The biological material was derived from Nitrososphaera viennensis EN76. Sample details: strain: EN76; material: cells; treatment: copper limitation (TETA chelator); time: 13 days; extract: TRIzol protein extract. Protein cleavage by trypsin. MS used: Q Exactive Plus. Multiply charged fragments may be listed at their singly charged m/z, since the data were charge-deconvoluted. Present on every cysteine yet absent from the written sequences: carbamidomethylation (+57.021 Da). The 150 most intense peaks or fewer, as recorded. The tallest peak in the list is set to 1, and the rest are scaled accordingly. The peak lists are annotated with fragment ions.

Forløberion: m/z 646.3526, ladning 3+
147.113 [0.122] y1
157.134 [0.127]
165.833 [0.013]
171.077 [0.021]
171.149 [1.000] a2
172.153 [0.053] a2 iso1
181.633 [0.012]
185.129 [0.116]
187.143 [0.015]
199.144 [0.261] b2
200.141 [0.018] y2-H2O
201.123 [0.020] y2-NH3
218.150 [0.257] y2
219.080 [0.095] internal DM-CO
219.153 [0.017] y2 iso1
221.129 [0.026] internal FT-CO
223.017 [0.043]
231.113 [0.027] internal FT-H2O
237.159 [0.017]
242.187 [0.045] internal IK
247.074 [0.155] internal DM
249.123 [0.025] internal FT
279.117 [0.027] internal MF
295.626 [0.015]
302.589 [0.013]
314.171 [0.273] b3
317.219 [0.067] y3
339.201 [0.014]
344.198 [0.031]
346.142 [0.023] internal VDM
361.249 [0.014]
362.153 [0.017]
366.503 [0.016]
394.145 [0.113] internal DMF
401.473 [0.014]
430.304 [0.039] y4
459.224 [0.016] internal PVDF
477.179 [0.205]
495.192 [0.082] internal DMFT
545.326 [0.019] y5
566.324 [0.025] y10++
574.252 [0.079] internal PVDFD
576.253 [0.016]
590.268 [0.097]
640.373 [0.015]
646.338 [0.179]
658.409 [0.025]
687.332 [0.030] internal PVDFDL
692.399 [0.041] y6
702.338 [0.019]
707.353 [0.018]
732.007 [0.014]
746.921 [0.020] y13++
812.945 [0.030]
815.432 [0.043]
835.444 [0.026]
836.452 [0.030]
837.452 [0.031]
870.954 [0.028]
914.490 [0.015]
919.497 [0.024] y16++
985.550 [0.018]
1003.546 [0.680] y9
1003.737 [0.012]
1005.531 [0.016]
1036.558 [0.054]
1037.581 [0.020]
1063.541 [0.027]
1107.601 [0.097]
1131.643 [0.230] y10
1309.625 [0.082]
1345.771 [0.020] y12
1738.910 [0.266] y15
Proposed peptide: VVDMFTIKPVDFDLVAK (confidence 0.99)
PTMs: none | Formula: C91H145N19O25S | Precursor mass error: -1.0 ppm | Explained intensity: 72% | Bonds covered: 13 of 16 | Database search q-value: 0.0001 | Observed mass: 1936.036 Da | Residues the ladder does not order: T6-I7, P9-D11